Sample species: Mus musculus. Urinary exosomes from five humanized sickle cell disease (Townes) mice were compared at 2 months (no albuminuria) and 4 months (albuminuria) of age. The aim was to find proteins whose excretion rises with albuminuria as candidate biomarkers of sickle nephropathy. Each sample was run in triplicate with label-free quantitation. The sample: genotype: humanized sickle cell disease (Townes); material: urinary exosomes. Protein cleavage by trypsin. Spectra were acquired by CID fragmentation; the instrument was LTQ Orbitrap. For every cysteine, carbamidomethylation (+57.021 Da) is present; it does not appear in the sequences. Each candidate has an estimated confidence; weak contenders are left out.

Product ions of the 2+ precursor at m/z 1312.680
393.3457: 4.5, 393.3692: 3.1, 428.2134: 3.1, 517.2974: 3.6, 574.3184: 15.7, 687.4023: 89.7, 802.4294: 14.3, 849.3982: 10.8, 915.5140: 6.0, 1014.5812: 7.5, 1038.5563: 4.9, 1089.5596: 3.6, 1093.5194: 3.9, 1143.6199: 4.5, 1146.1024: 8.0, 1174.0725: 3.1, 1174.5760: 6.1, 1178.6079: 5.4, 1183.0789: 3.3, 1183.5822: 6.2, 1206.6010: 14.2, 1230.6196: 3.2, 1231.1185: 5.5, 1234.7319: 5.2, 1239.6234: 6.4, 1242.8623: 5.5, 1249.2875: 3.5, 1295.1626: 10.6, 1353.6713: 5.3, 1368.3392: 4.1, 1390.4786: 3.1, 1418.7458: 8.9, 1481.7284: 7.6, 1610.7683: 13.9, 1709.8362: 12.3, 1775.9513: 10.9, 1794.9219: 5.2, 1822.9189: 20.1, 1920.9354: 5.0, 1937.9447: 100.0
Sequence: WFSQGSRPFIFQEVIDLGGEAIK 99%
PTMs: none
Monoisotopic mass: 2623.3435 Da
Explained intensity: 90%
Observed mass: 2623.345 Da
Identified fragments:
- y5, 517.2974
- y6, 574.3184
- y7, 687.4023
- y8, 802.4294
- b7, 849.3982
- y9, 915.5140
- y10, 1014.5812
- y19(2+), 1038.5563
- b9, 1093.5194
- y11, 1143.6199
- y21(2+), 1146.1024
- b21-H2O(2+), 1174.0725
- b21-NH3(2+), 1174.5760
- a10, 1178.6079
- b21(2+), 1183.0789
- b21(2+) iso1, 1183.5822
- b10, 1206.6010
- b22-H2O(2+), 1230.6196
- b22-NH3(2+), 1231.1185
- b22(2+), 1239.6234
- b11, 1353.6713
- y13, 1418.7458
- b12, 1481.7284
- b13, 1610.7683
- b14, 1709.8362
- y16, 1775.9513
- a15, 1794.9219
- b15, 1822.9189
- b16-NH3, 1920.9354
- b16, 1937.9447